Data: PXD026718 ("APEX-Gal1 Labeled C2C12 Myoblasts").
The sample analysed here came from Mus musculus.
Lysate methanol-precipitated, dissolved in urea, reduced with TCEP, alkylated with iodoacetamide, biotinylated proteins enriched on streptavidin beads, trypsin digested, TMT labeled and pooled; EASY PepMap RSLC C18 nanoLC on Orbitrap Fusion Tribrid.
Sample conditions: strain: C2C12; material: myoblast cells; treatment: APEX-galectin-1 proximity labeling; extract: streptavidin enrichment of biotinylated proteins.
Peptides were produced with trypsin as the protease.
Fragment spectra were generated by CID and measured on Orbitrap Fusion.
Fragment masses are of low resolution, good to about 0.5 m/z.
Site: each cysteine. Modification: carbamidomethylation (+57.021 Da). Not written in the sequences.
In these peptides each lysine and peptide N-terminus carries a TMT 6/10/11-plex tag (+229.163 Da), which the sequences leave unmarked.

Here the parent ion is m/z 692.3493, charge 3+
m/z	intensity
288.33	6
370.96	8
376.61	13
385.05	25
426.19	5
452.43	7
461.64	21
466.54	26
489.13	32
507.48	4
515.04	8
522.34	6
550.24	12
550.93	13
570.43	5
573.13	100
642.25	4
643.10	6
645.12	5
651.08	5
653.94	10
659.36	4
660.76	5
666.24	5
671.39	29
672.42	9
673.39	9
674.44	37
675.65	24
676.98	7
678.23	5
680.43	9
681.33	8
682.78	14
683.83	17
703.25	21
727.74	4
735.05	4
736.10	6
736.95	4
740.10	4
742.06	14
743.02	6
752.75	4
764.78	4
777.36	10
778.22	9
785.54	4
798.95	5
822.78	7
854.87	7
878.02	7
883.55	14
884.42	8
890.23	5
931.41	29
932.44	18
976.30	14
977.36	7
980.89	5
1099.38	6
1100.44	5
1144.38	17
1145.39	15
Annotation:
| m/z | ion |
|---|---|
| 573.13 | y(10)^2 |
| 489.13 | y(8)^2 |
| 671.39 | b(4) |
| 931.41 | b(6) |
| 703.25 | y(12)^2 |
| 932.44 | b(6) 13C |
| 1144.38 | y(10) |
| 1145.39 | y(10) 13C |
| 976.30 | y(8) |
| 550.24 | b(8)^2 |
| 777.36 | b(12)^2 |
| 672.42 | b(4) 13C |
| 977.36 | y(8) 13C |
| 522.34 | y(4) |
| 1099.38 | b(8) |
| 1100.44 | b(8) 13C |
Proposed peptide: ASPWPYPAPGNWPSYR - very likely, 90%
Modified residues: only the fixed ones
Bonds covered: 4 of 15
Residues whose order the peaks leave open: A1-W4, P5-Y6, P7-A8, P9-W12, P13-R16